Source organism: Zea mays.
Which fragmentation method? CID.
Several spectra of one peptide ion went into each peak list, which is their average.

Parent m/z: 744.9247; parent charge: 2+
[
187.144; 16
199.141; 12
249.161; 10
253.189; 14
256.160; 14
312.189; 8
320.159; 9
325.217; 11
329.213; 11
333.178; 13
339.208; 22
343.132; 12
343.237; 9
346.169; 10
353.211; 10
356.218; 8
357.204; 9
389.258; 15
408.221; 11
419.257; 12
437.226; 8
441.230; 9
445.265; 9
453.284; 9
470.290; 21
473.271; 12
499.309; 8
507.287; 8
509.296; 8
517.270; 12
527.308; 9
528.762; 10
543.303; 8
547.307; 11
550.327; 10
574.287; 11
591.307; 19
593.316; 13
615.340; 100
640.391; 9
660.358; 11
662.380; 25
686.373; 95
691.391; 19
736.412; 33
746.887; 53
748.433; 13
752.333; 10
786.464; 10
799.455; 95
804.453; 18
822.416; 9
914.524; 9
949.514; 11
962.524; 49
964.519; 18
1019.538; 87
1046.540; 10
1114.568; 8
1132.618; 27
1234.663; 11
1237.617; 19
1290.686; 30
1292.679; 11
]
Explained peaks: b2 199.141 | b3 256.160 | a4 329.213 | b4 357.204 | internal-PELT 441.230 | b5 470.290 | a6 499.309 | b6-H2O 509.296 | b6 527.308 | y5 615.340 | y6 686.373 | y7 799.455 | y8 962.524 | y9 1019.538 | y10 1132.618 | y12 1290.686
Suggested sequence: VVGTLGYLAPELTR
How sure: confident
Modifications: none; Elemental formula: C68H113N17O20; Theoretical neutral mass: 1487.8348 Da; Explained intensity: 48%; Bond coverage: 8 of 13; Order not fixed by the main ion series: P10-R14